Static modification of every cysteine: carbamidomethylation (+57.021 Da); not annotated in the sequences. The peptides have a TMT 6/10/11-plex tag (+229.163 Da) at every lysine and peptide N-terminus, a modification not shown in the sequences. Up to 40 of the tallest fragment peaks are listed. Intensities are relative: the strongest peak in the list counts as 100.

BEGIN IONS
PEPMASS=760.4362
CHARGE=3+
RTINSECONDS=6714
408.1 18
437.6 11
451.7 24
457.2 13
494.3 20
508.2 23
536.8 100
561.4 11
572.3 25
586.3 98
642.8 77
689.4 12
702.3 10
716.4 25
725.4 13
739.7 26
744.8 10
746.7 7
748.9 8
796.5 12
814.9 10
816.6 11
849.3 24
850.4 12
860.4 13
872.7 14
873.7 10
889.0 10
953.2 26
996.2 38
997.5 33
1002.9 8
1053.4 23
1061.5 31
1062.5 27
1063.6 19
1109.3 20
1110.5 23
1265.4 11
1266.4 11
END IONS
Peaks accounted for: y5 (561.4); y7 (849.3); y8 (996.2); y9 (1109.3); y11 (1265.4); b6++ (536.8); b7++ (586.3); b8++ (642.8); b9++ (716.4); b11++ (860.4); b12++ (889.0); b13++ (953.2); b14++ (1002.9); b5-NH3 (997.5); y6 or y12++ (689.4); b6-H2O or b15++ (1053.4); y7 isotope (850.4)
Rank 1: KVQSLGVLFCQGEVTR
ID confidence: 99%
Could also be: -
Formula: C95[13C]8H173N25[15N]2O28S
Precursor mass error: -0.2 ppm
Matched intensity: 59%
Cleavages seen: 9 of 15
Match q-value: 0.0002
Source protein: FAD-dependent oxidoreductase domain-containing protein 1 (FOXRED1, Q96CU9)
Location: 230-245
Taxon: Homo sapiens
Precursor neutral mass: 2278.287 Da

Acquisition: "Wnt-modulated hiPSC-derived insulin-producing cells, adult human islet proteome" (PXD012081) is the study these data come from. Taxonomy: Homo sapiens. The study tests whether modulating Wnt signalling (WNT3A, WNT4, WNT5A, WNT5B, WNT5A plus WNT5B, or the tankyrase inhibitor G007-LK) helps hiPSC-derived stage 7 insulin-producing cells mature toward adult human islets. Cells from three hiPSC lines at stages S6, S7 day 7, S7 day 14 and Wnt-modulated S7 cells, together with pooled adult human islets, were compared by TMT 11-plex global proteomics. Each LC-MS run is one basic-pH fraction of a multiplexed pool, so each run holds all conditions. Proteolytic enzyme: trypsin. Which instrument and fragmentation? Orbitrap Fusion and CID. Expect fragment mass errors of up to 0.5 m/z.